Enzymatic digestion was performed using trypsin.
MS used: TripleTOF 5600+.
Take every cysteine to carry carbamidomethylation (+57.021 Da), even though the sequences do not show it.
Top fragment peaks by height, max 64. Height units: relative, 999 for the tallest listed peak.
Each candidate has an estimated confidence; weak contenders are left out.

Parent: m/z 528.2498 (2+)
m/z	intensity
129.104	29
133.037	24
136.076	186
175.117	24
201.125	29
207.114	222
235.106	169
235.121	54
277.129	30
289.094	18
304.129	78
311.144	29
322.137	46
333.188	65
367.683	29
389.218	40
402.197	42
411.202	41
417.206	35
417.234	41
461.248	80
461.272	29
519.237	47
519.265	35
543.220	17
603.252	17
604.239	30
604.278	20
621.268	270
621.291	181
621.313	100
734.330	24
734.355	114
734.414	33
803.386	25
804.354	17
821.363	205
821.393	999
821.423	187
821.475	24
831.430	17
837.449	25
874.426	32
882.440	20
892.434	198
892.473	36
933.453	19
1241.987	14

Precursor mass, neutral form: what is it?
It comes to 1054.485 Da, via (m/z − 1.00728) × 2.

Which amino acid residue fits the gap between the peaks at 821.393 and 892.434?
Gap 71.041: alanine (A), residue mass 71.037.

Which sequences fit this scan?
YASICQSAR
Estimated probability: 0.99

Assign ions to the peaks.
136.076 -> immonium Y; 175.117 -> y1; 207.114 -> a2; 235.106 -> b2; 289.094 -> int. CQ; 304.129 -> b3-H2O; 311.144 -> y5++; 322.137 -> b3; 333.188 -> y3; 367.683 -> y6++; 402.197 -> y7-H2O++; 411.202 -> y7++; 417.206 -> b4-H2O; 461.248 -> y4; 519.237 -> prec-H2O++; 604.239 -> y5-NH3; 621.268 -> y5; 734.355 -> y6; 803.386 -> y7-H2O; 804.354 -> y7-NH3; 821.393 -> y7; 874.426 -> y8-H2O; 892.434 -> y8

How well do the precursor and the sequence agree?
Referenced to the computed m/z of 528.2506, the error is -1.4 ppm.

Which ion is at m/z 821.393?
For m/z 821.393, the assignment is y7: the last 7 residues (SICQSAR), charge 1+.